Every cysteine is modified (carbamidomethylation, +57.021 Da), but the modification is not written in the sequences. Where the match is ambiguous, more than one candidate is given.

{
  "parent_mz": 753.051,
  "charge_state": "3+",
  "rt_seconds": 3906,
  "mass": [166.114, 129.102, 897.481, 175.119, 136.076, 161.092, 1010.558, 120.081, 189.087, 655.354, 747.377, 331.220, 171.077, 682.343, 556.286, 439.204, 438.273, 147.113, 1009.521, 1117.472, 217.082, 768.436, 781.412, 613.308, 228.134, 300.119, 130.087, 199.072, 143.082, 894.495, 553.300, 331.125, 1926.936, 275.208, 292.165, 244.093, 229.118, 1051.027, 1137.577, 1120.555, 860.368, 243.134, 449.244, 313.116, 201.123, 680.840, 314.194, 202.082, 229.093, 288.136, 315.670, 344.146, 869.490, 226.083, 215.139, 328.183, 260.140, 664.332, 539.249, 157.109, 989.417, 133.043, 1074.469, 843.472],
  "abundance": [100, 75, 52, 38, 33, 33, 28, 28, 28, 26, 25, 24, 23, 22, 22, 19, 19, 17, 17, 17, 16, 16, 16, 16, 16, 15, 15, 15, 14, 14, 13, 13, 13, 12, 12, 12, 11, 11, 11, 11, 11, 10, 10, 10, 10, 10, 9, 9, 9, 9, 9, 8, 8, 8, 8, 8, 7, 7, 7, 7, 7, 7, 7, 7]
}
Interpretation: RVGNEVIELLGAESCPSDRR, probability 0.99
Modifications: only the fixed ones | Intensity explained: 59% | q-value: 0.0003 | Protein: TldD/PmbA family protein (TDE_2406, Q73JL2) | Organism: Treponema denticola | Observed mass: 2256.131 Da | Order not shown by the fragments: V2-E5, L10-G11, A12-E13, S14-C15, P16-D18
Explained peaks:
mz,ion
120.081,b2-NH3++
133.043,Imm-C(cam)
157.109,y1-H2O
166.114,y2++
175.119,y1
189.087,internal-ES-CO
199.072,internal-ES-H2O
201.123,internal-EV-CO
215.139,internal-IE-CO
217.082,internal-ES
226.083,internal-NE-H2O
229.118,internal-EV
243.134,internal-IE
244.093,internal-NE
300.119,internal-PSD
314.194,y2-NH3
315.670,y5++
328.183,b6++
331.220,y2
439.204,y7++
449.244,b8++
539.249,y9++
556.286,b5
613.308,y5-NH3
655.354,b6
680.840,y12++
747.377,prec-NH3+++
768.436,b7
860.368,y7-NH3
869.490,a8
897.481,b8
989.417,y8-NH3
1010.558,b9
1051.027,y19++
1117.472,y10-NH3
1926.936,b18

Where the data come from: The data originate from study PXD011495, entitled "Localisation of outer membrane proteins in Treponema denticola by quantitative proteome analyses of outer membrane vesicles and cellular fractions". Origin (species): Treponema denticola ATCC 35405. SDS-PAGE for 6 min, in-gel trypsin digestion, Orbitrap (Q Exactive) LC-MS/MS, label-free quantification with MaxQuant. Sample conditions: strain: ATCC 35405. The proteins underwent trypsin digestion. Fragmentation was carried out by HCD, with Q Exactive as the instrument.